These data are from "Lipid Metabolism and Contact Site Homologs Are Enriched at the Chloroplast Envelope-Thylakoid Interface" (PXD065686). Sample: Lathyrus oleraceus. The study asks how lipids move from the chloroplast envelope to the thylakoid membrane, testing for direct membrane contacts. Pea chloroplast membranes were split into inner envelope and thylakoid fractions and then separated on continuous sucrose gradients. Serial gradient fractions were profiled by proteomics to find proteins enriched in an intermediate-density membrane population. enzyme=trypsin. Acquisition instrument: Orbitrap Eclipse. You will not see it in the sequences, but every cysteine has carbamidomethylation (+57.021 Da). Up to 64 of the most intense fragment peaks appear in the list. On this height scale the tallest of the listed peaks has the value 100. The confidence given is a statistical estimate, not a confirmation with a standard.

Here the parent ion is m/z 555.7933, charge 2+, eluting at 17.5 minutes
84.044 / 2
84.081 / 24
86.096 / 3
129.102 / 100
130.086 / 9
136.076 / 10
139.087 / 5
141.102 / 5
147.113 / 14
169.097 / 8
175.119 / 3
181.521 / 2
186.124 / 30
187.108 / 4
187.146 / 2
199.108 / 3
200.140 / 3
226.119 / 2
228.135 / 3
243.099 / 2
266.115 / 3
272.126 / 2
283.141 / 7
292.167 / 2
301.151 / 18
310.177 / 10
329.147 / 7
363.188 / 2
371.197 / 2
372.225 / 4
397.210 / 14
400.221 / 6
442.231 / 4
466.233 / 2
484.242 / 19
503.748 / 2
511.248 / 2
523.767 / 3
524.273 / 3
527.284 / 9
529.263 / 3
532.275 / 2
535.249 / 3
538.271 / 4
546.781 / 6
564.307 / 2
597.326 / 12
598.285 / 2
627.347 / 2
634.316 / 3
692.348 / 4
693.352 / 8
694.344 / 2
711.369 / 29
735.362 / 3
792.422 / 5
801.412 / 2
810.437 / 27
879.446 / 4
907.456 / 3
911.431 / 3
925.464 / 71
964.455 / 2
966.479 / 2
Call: GKDVNLSSYK
Posterior probability: 99%
Mods: none; Elemental formula: C48H79N13O17; Theoretical neutral mass: 1109.5717 Da; Matched intensity: 83%; Backbone bonds with an ion: 9 of 9
Annotated peaks: Imm-K-NH3 84.081, Imm-L/I 86.096, y1-H2O 129.102, y1-NH3 130.086, Imm-Y 136.076, y1 147.113, b2-NH3 169.097, b2 186.124, int(NL-CO) 200.140, int(NL) 228.135, b3-H2O 283.141, y2-H2O 292.167, b3 301.151, y2 310.177, int(DVN) 329.147, a4 372.225, y3 397.210, b4 400.221, int(DVNL) 442.231, y4-H2O 466.233, y4 484.242, y9(2+) 527.284, y5 597.326, b6 627.347, y6-H2O 693.352, y6-NH3 694.344, y6 711.369, y7-H2O 792.422, b8 801.412, y7 810.437, y8-H2O 907.456, y8 925.464